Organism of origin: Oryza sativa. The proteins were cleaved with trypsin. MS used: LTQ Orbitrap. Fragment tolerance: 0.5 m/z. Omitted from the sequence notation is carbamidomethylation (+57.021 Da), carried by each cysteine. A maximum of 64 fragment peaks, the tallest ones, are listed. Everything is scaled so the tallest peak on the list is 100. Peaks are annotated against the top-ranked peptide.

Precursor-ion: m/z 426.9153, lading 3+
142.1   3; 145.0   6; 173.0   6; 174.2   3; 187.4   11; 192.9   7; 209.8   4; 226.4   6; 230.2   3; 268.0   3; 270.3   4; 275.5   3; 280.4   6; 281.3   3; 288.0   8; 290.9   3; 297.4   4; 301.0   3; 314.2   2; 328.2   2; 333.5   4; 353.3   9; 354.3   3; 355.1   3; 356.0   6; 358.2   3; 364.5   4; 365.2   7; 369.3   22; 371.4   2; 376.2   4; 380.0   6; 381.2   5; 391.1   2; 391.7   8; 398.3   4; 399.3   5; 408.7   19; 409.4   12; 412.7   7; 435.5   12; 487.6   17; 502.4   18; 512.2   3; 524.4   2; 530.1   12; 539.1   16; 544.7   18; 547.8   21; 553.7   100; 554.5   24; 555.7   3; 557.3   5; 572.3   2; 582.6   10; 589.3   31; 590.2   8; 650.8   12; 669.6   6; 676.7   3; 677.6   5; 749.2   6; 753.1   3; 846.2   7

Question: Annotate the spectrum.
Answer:
553.7	y9(2+)
589.3	y10(2+)
544.7	y9-H2O(2+)
530.1	b5
288.0	b3
173.0	b2
145.0	a2

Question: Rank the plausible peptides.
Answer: TADEIVDFIKK
Match probability: 0.98

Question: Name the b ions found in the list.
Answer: b2, b3 and b5.

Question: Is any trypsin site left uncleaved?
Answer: 1 left uncut: after K10.